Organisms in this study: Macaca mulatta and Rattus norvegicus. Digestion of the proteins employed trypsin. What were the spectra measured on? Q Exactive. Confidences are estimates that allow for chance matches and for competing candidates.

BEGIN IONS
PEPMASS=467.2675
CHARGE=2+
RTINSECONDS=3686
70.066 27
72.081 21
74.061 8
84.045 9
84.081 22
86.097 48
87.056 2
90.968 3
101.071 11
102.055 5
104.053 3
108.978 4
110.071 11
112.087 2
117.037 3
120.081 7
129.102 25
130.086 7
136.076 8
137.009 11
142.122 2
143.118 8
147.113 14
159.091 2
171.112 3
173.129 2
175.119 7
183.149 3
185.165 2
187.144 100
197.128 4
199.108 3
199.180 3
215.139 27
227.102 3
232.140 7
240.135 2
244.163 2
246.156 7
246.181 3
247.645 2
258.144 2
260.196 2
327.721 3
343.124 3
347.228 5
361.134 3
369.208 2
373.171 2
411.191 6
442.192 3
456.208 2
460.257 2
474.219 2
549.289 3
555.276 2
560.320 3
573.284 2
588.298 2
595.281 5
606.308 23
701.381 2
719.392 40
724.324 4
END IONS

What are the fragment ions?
{"187.14": "a(2)", "86.10": "immonium L/I", "719.39": "y(7)", "215.14": "b(2)", "129.10": "y(1)-H2O", "606.31": "y(6)", "84.08": "immonium K-NH3", "72.08": "immonium V", "147.11": "y(1)", "74.06": "a(1)", "143.12": "int(LG-CO)", "130.09": "y(1)-NH3", "347.23": "y(3)", "197.13": "b(2)-H2O", "246.18": "y(2)", "361.13": "int(GSDT)", "549.29": "y(5)", "171.11": "int(LG)", "701.38": "y(7)-H2O", "258.14": "int(LGS)", "373.17": "int(LGSD)", "240.14": "int(LGS-H2O)", "588.30": "y(6)-H2O"}

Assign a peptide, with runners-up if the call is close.
TLLGSDTVK
Assignment confidence: 99%
Next best: n/a

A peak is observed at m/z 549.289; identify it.
The ion at m/z 549.289 is y(5), corresponding to the last 5 residues (SDTVK), charge 1+.

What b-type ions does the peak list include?
b2.

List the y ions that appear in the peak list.
y1, y2, y3, y5, y6 and y7.